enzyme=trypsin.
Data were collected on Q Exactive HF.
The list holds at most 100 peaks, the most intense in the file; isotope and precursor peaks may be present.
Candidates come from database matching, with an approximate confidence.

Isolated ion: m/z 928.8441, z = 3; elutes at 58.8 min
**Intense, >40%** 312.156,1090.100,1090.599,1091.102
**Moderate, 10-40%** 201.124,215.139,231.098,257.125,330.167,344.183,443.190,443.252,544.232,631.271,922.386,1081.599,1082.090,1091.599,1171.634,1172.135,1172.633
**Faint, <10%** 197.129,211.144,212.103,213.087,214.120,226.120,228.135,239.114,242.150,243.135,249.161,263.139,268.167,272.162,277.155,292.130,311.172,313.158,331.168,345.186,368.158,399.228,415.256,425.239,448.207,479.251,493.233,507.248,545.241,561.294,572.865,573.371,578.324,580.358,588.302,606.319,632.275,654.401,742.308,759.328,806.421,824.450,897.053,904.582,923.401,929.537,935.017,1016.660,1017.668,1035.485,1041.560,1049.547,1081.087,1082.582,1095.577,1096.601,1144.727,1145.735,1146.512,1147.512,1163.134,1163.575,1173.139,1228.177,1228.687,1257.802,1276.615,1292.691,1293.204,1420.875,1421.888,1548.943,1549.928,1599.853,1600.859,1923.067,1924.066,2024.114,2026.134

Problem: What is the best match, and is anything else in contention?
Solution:
  VTELYPNVLRPLLIQIYQSTGETH, very high

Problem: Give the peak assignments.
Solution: 257.125 = y2; 443.190 = y4; 544.232 = y5; 631.271 = y6; 759.328 = y7; 922.386 = y8; 1035.485 = y9; 1276.615 = y11; 1599.853 = y14; 935.017 = y16++; 1090.100 = y19++; 1171.634 = y20++; 1228.177 = y21++; 1292.691 = y22++; 201.124 = b2; 330.167 = b3; 443.252 = b4; 606.319 = b5; 239.114 = y2-H2O; 368.158 = y3-H2O; 742.308 = y7-NH3; 1146.512 = y10-NH3; 1081.087 = y19-H2O++; 1081.599 = y19-NH3++; 312.156 = b3-H2O; 425.239 = b4-H2O; 588.302 = b5-H2O; 415.256 = a4; 578.324 = a5; 211.144 = int. PL; 212.103 = int. PN; 213.087 = int. TE-H2O; 214.120 = int. NV; 215.139 = int. EL-CO; 231.098 = int. TE; 242.150 = int. IQ; 243.135 = int. EL; 249.161 = int. LY-CO; 277.155 = int. LY; 292.130 = int. YQ; 311.172 = int. PNV; 344.183 = int. TEL; 507.248 = int. TELY; 580.358 = int. PNVLR; 313.158 = b3-H2O isotope; 331.168 = b3 isotope; 345.186 = int. TEL isotope; 632.275 = y6 isotope; 1090.599 = y19++ isotope; 1091.102 = y19++ 2nd isotope; 1091.599 = y19++ 3rd isotope; 1147.512 = y10-NH3 isotope; 1172.135 = y20++ isotope; 1172.633 = y20++ 2nd isotope; 1173.139 = y20++ 3rd isotope; 1228.687 = y21++ isotope; 1293.204 = y22++ isotope; 1600.859 = y14 isotope